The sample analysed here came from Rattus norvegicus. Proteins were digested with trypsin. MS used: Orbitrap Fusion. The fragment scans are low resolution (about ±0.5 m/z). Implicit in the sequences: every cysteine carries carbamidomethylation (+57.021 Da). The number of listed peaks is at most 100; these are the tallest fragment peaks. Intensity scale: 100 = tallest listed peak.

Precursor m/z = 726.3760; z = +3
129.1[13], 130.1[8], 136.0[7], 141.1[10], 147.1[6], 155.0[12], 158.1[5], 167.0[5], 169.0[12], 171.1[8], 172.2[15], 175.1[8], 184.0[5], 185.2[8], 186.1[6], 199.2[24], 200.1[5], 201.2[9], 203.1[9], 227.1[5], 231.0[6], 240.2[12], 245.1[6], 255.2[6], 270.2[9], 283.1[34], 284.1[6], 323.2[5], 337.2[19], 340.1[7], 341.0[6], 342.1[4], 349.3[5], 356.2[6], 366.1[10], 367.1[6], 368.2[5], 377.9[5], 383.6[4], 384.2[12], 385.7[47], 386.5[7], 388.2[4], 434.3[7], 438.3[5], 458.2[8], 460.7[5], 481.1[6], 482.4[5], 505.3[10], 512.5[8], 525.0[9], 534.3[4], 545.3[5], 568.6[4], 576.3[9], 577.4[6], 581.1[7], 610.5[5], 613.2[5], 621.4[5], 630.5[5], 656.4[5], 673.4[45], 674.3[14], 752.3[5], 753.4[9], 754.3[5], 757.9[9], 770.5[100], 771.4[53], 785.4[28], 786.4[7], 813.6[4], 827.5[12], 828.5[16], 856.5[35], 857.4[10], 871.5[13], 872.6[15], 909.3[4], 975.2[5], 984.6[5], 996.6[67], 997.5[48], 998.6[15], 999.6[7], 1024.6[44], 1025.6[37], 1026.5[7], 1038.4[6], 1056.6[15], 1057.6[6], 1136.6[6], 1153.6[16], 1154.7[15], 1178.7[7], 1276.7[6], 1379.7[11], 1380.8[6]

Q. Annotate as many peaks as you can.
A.
770.5: y(8)
996.6: a(10)
771.4: y(8) isotope
385.7: y(8)++
673.4: y(7)
1024.6: b(10)
856.5: b(8)
785.4: b(7)
337.2: y(7)++
1153.6: y(12)
1056.6: y(11)
872.6: b(18)++
674.3: y(7) isotope
871.5: y(9)
505.3: y(5)
857.4: b(8) isotope
203.1: a(2)
576.3: y(6)
458.2: b(4)
175.1: y(1)
786.4: b(7) isotope
434.3: y(4)
1178.7: b(12)
1057.6: y(11) isotope
1136.6: y(12)-NH3
245.1: y(2)-NH3

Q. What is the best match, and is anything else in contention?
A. MVARPTEAPAPGQTPPAATASR (secure)

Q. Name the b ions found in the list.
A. b4, b7, b8, b10, b12 and b18.

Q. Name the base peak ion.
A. Ion y(8) is the peak at m/z 770.5: the last 8 residues (PPAATASR), charge 1+.